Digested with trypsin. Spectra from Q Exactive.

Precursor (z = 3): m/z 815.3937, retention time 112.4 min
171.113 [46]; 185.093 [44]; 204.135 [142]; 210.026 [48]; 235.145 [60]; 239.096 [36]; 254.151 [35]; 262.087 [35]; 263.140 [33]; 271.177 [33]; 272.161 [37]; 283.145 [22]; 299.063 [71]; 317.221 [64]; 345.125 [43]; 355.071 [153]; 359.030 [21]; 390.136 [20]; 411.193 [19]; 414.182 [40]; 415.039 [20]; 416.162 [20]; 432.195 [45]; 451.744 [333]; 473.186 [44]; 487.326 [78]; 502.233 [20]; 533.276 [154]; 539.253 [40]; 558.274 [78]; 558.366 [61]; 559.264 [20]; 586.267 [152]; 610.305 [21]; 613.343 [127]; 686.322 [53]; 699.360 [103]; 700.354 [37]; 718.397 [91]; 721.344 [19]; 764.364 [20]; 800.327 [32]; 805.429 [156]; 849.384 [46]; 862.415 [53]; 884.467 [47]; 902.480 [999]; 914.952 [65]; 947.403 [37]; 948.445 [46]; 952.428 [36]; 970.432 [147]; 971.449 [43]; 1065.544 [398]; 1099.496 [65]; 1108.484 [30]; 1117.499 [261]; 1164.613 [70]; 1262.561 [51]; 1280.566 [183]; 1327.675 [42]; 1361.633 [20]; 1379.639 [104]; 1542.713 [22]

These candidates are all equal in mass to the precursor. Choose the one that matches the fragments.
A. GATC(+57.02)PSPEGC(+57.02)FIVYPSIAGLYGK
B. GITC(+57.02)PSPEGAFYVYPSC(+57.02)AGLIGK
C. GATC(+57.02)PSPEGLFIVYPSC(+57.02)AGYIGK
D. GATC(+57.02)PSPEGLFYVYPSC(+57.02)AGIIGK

Answer B: GITC(+57.02)PSPEGAFYVYPSC(+57.02)AGLIGK.

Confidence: confident
Matched peaks: 171.113 (b(2)) | 185.093 (internal-PS) | 204.135 (y(2)) | 235.145 (internal-YV-CO) | 254.151 (b(3)-H2O) | 262.087 (internal-TC(+57.02)) | 263.140 (internal-YV) | 272.161 (b(3)) | 317.221 (y(3)) | 345.125 (internal-C(+57.02)PS) | 414.182 (b(4)-H2O) | 416.162 (internal-PSC(+57.02)A) | 432.195 (b(4)) | 451.744 (y(9)++) | 473.186 (internal-PSC(+57.02)AG) | 487.326 (y(5)) | 502.233 (internal-PEGAF) | 533.276 (y(10)++) | 558.366 (y(6)) | 586.267 (internal-PSC(+57.02)AGL) | 718.397 (y(7)) | 805.429 (y(8)) | 884.467 (y(9)-H2O) | 902.480 (y(9)) | 914.952 (y(17)++) | 952.428 (b(10)-H2O) | 970.432 (b(10)) | 1065.544 (y(10)) | 1099.496 (b(11)-H2O) | 1117.499 (b(11)) | 1164.613 (y(11)) | 1262.561 (b(12)-H2O) | 1280.566 (b(12)) | 1327.675 (y(12)) | 1361.633 (b(13)-H2O) | 1379.639 (b(13)) | 1542.713 (b(14))